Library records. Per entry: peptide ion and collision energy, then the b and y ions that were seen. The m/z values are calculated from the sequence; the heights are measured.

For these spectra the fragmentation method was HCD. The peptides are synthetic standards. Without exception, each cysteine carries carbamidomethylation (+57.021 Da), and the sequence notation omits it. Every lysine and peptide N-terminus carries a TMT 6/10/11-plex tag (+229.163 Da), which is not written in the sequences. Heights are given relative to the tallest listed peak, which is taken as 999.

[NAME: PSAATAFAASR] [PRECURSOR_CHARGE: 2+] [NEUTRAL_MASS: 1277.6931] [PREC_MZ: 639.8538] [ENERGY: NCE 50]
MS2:
m/z 175.119 intensidad 999 "y1"
m/z 262.151 intensidad 170 "y2"
m/z 333.188 intensidad 120 "y3"
m/z 404.225 intensidad 170 "y4"
m/z 414.255 intensidad 280 "b2"
m/z 485.292 intensidad 400 "b3"
m/z 551.294 intensidad 50 "y5"
m/z 556.329 intensidad 470 "b4"
m/z 622.331 intensidad 90 "y6"
m/z 657.377 intensidad 529 "b5"
m/z 723.378 intensidad 40 "y7"
m/z 728.414 intensidad 470 "b6"
m/z 794.416 intensidad 40 "y8"
m/z 865.453 intensidad 40 "y9"
m/z 875.482 intensidad 90 "b7"
m/z 946.520 intensidad 20 "b8"
m/z 952.485 intensidad 40 "y10"
//

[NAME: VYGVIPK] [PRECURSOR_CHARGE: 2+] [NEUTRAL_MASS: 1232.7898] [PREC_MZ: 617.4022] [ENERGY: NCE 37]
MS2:
m/z 329.239 intensidad 280 "b1"
m/z 376.276 intensidad 130 "y1"
m/z 473.328 intensidad 999 "y2"
m/z 492.302 intensidad 90 "b2"
m/z 549.323 intensidad 170 "b3"
m/z 586.413 intensidad 130 "y3"
m/z 648.392 intensidad 370 "b4"
m/z 685.481 intensidad 30 "y4"
m/z 742.502 intensidad 80 "y5"
m/z 761.476 intensidad 290 "b5"
m/z 905.566 intensidad 120 "y6"
//

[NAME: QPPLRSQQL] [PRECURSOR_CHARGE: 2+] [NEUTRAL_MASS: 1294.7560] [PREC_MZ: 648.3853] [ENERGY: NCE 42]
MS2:
m/z 132.102 intensidad 20 "y1"
m/z 260.160 intensidad 30 "y2"
m/z 358.229 intensidad 999 "b1"
m/z 411.263 intensidad 60 "b5^2"
m/z 454.779 intensidad 30 "b6^2"
m/z 455.282 intensidad 70 "b2"
m/z 469.775 intensidad 30 "y8^2"
m/z 518.809 intensidad 30 "b7^2"
m/z 552.334 intensidad 20 "b3"
m/z 582.838 intensidad 30 "b8^2"
m/z 631.352 intensidad 30 "y5"
m/z 665.418 intensidad 90 "b4"
m/z 744.436 intensidad 20 "y6"
m/z 841.489 intensidad 140 "y7"
m/z 908.552 intensidad 20 "b6"
m/z 938.542 intensidad 749 "y8"
//

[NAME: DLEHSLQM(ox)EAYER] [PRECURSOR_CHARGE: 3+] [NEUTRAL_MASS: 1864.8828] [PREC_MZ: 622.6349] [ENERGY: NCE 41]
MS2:
m/z 175.119 intensidad 200 "y1"
m/z 304.162 intensidad 30 "y2"
m/z 345.197 intensidad 200 "b1"
m/z 362.695 intensidad 490 "b4^2"
m/z 406.211 intensidad 360 "b5^2"
m/z 458.281 intensidad 210 "b2"
m/z 462.753 intensidad 30 "b6^2"
m/z 467.225 intensidad 60 "y3"
m/z 526.782 intensidad 40 "b7^2"
m/z 538.262 intensidad 200 "y4"
m/z 587.324 intensidad 999 "b3"
m/z 667.305 intensidad 130 "y5"
m/z 724.383 intensidad 90 "b4"
m/z 811.415 intensidad 50 "b5"
m/z 814.340 intensidad 30 "y6"
m/z 924.499 intensidad 10 "b6"
m/z 942.399 intensidad 10 "y7"
//

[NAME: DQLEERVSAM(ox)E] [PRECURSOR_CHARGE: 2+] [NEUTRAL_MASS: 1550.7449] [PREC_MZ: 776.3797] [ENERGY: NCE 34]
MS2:
m/z 148.060 intensidad 110 "y1"
m/z 295.096 intensidad 170 "y2"
m/z 345.197 intensidad 979 "b1"
m/z 473.256 intensidad 470 "b2"
m/z 500.767 intensidad 559 "b6^2"
m/z 550.301 intensidad 120 "b7^2"
m/z 586.340 intensidad 410 "b3"
m/z 593.817 intensidad 200 "b8^2"
m/z 629.335 intensidad 370 "b9^2"
m/z 702.853 intensidad 190 "b10^2"
m/z 715.382 intensidad 999 "b4"
m/z 837.377 intensidad 100 "y7"
m/z 844.425 intensidad 370 "b5"
m/z 1099.594 intensidad 30 "b7"
m/z 1207.562 intensidad 50 "y10"
//

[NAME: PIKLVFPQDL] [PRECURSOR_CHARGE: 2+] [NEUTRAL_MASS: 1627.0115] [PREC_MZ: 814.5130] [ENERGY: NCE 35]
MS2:
m/z 375.187 intensidad 40 "y3"
m/z 440.307 intensidad 120 "b2"
m/z 472.240 intensidad 380 "y4"
m/z 505.362 intensidad 999 "b5^2"
m/z 578.897 intensidad 829 "b6^2"
m/z 619.309 intensidad 90 "y5"
m/z 691.452 intensidad 190 "b8^2"
m/z 748.966 intensidad 450 "b9^2"
m/z 797.565 intensidad 190 "b3"
m/z 910.649 intensidad 270 "b4"
m/z 1009.717 intensidad 340 "b5"
m/z 1156.786 intensidad 260 "b6"
//

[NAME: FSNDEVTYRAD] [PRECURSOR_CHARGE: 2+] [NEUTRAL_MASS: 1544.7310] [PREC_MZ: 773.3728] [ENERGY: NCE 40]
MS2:
m/z 134.045 intensidad 70 "y1"
m/z 205.082 intensidad 60 "y2"
m/z 361.183 intensidad 150 "y3"
m/z 377.239 intensidad 400 "b1"
m/z 464.271 intensidad 160 "b2"
m/z 524.246 intensidad 130 "y4"
m/z 578.314 intensidad 140 "b3"
m/z 625.294 intensidad 100 "y5"
m/z 671.335 intensidad 170 "b9^2"
m/z 693.341 intensidad 999 "b4"
m/z 706.854 intensidad 30 "b10^2"
m/z 724.362 intensidad 220 "y6"
m/z 822.383 intensidad 769 "b5"
m/z 853.405 intensidad 500 "y7"
m/z 921.452 intensidad 280 "b6"
m/z 968.432 intensidad 40 "y8"
m/z 1022.499 intensidad 140 "b7"
m/z 1082.475 intensidad 50 "y9"
m/z 1169.507 intensidad 140 "y10"
m/z 1185.562 intensidad 40 "b8"
//

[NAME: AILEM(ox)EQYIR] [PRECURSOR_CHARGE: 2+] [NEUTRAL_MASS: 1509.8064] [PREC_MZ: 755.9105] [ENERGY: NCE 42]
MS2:
m/z 175.119 intensidad 749 "y1"
m/z 288.203 intensidad 90 "y2"
m/z 301.207 intensidad 999 "b1"
m/z 414.291 intensidad 769 "b2"
m/z 451.266 intensidad 120 "y3"
m/z 527.375 intensidad 589 "b3"
m/z 579.325 intensidad 350 "y4"
m/z 656.418 intensidad 749 "b4"
m/z 708.367 intensidad 170 "y5"
m/z 803.453 intensidad 40 "b5"
m/z 932.496 intensidad 30 "b6"
m/z 1060.555 intensidad 70 "b7"
//

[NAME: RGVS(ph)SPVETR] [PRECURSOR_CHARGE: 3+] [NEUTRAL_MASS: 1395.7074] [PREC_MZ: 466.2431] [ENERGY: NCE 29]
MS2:
m/z 175.119 intensidad 200 "y1"
m/z 193.639 intensidad 20 "b1^2"
m/z 222.150 intensidad 80 "b2^2"
m/z 271.684 intensidad 130 "b3^2"
m/z 276.167 intensidad 999 "y2"
m/z 301.169 intensidad 130 "y5^2"
m/z 355.183 intensidad 80 "b4^2"
m/z 398.699 intensidad 40 "b5^2"
m/z 405.209 intensidad 120 "y3"
m/z 447.226 intensidad 20 "b6^2"
m/z 496.760 intensidad 80 "b7^2"
m/z 504.278 intensidad 100 "y4"
m/z 542.361 intensidad 20 "b3"
m/z 561.281 intensidad 360 "b8^2"
m/z 601.330 intensidad 609 "y5"
m/z 611.805 intensidad 20 "b9^2"
m/z 688.362 intensidad 400 "y6"
m/z 855.361 intensidad 20 "y7"
//

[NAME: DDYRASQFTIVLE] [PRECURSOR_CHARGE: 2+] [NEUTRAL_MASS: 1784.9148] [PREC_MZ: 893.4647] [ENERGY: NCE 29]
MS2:
m/z 148.060 intensidad 30 "y1"
m/z 261.145 intensidad 100 "y2"
m/z 345.197 intensidad 50 "b1"
m/z 360.213 intensidad 20 "y3"
m/z 460.224 intensidad 190 "b2"
m/z 533.262 intensidad 20 "b7^2"
m/z 606.796 intensidad 50 "b8^2"
m/z 657.320 intensidad 370 "b9^2"
m/z 713.862 intensidad 729 "b10^2"
m/z 763.396 intensidad 999 "b11^2"
m/z 779.389 intensidad 10 "b4"
m/z 819.938 intensidad 420 "b12^2"
m/z 1313.632 intensidad 20 "b9"
m/z 1326.705 intensidad 80 "y11"
m/z 1426.716 intensidad 40 "b10"
m/z 1441.732 intensidad 20 "y12"
m/z 1525.785 intensidad 30 "b11"
//

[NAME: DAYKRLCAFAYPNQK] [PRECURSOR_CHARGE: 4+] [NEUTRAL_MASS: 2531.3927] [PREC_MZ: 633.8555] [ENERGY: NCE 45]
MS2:
m/z 345.197 intensidad 509 "b1"
m/z 358.219 intensidad 40 "y4^2"
m/z 364.890 intensidad 30 "b5^3"
m/z 376.276 intensidad 999 "y1"
m/z 416.234 intensidad 140 "b2"
m/z 455.929 intensidad 60 "b7^3"
m/z 468.781 intensidad 150 "b4^2"
m/z 479.608 intensidad 70 "b8^3"
m/z 504.334 intensidad 340 "y2"
m/z 528.630 intensidad 140 "b9^3"
m/z 546.832 intensidad 90 "b5^2"
m/z 552.310 intensidad 90 "b10^3"
m/z 579.298 intensidad 60 "b3"
m/z 584.322 intensidad 110 "y8^2"
m/z 618.377 intensidad 430 "y3"
m/z 683.389 intensidad 110 "b7^2"
m/z 715.430 intensidad 270 "y4"
m/z 718.908 intensidad 170 "b8^2"
m/z 792.442 intensidad 240 "b9^2"
m/z 827.961 intensidad 90 "b10^2"
//